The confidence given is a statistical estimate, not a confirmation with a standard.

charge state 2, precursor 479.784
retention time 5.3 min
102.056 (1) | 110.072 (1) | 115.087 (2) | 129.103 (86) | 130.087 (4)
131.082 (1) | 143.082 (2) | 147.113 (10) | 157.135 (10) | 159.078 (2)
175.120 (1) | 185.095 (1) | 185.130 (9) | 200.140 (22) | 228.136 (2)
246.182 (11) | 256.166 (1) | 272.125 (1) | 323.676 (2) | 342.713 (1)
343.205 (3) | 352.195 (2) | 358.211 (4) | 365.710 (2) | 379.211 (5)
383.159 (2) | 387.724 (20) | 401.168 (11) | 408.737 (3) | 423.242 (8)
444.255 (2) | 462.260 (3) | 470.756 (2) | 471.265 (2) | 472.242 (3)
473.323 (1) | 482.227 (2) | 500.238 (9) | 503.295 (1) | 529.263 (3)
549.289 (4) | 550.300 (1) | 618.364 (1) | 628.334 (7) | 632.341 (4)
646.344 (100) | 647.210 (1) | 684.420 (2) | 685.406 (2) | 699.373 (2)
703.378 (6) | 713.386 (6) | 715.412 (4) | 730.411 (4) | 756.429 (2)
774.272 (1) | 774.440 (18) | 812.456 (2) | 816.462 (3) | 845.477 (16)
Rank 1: IAKPSSEVK
Certainty: 99%
Lower-ranked matches: n/a
Share of listed intensity explained: 83%
Bond coverage: 7 of 8
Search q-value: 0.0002
From protein: RQC P-site tRNA stabilizing factor (rqcP, A0A8S0WVV9)
Organism: Acididesulfobacillus acetoxydans
Measured neutral mass: 957.553 Da
Residues whose order the peaks leave open: S6-E7
Peaks accounted for: [(646.344, "y6"), (129.103, "y1-H2O"), (200.140, "internal AK"), (387.724, "y7²⁺"), (774.440, "y7"), (845.477, "y8"), (401.168, "internal PSSE"), (246.182, "y2"), (157.135, "a2"), (147.113, "y1"), (500.238, "internal PSSEV"), (185.130, "b2"), (423.242, "y8²⁺"), (628.334, "y6-H2O"), (713.386, "b7"), (379.211, "y7-NH3²⁺"), (130.087, "y1-NH3"), (549.289, "y5"), (462.260, "y4"), (323.676, "y6²⁺"), (812.456, "b8"), (756.429, "y7-H2O"), (102.056, "E immonium"), (185.095, "internal PS"), (272.125, "internal PSS")]

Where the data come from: Biological source: Acididesulfobacillus acetoxydans. The protease here was trypsin. Fragmentation by HCD; spectra measured on Orbitrap Exploris 480.